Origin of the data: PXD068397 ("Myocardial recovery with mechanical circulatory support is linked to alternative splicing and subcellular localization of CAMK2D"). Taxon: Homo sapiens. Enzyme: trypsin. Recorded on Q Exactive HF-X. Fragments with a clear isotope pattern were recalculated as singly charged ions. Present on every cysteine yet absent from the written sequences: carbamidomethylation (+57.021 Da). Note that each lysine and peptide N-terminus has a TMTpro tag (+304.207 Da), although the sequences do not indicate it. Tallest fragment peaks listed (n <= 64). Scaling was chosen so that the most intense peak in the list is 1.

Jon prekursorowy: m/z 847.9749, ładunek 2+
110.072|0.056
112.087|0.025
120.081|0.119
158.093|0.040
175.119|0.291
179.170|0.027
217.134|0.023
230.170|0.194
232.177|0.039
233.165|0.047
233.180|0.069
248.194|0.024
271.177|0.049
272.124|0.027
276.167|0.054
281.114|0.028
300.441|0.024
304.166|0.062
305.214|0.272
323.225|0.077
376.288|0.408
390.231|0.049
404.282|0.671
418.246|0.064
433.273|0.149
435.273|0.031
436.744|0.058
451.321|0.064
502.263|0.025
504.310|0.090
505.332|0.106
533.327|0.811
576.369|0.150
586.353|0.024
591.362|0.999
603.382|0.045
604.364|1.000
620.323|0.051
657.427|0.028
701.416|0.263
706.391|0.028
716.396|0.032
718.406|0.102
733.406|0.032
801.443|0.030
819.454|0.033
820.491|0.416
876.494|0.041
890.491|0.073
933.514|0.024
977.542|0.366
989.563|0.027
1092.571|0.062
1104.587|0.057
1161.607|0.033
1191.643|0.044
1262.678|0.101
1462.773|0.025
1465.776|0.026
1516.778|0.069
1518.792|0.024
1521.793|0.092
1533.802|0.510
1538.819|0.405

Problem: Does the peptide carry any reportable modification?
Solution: No reportable modification.

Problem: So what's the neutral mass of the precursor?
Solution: The m/z less the proton mass (1.00728), all multiplied by 2, is 1693.935 Da.

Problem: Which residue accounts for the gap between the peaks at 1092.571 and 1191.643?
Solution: The gap amounts to 99.072; the matching residue is valine (V) at residue mass 99.068.

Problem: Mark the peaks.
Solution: 175.119 = y1 +R, 435.273 = y3 +FI, 591.362 = y5 +GV, 706.391 = y6 +D, 876.494 = y8 +AV, 977.542 = y9 +T, 1092.571 = y10 +D, 1191.643 = y11 +V, 1262.678 = y12 +A, 433.273 = b1 +Q, 504.310 = b2 +A, 603.382 = b3 +V, 718.406 = b4 +D, 819.454 = b5 +T, 890.491 = b6 +A, 989.563 = b7 +V, 1104.587 = b8 +D, 1161.607 = b9 +G, 158.093 = y1-NH3, 271.177 = y2-NH3, 418.246 = y3-NH3, 586.353 = b3-NH3, 801.443 = b5-H2O, 272.124 = internal VDG, 304.166 = internal GVF, 112.087 = Imm-R-NH3, 120.081 = Imm-F, 305.214 = whole tag

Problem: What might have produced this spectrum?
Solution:
1. QAVDTAVDGVFIR	99%